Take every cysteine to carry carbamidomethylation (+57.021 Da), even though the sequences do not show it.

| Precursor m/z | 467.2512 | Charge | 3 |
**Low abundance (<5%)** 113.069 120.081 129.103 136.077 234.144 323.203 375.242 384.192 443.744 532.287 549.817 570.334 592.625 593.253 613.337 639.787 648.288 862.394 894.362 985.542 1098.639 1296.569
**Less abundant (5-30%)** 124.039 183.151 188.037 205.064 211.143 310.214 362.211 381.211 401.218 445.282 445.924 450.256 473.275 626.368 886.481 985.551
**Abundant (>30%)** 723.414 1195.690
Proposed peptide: GM(ox)PLVYPPKPER
Conf.: high
Formula: C64H102N16O17S | Calculated monoisotopic mass: 1398.7330 Da | Precursor mass error: -0.8 ppm | Matched intensity: 77% | Backbone bonds with an ion: 7 of 11 | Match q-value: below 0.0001 | Neutral mass: 1398.732 Da
Assigned peaks: 136.077: Y immonium, 183.151: internal-PL-CO, 205.064: b2, 211.143: internal-PL, 310.214: internal-PLV, 362.211: y6^2, 384.192: y3-NH3, 401.218: y3, 443.744: y7^2, 445.924: p-CH4SO^3, 473.275: internal-PLVY, 549.817: y9^2, 570.334: internal-PLVYP, 613.337: b6-CH4SO, 626.368: y5, 723.414: y6, 886.481: y7, 985.551: y8, 1098.639: y9, 1195.690: y10

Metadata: Sample source (organism): Sus scrofa domesticus. The protease used was trypsin. The instrument used was TripleTOF 5600.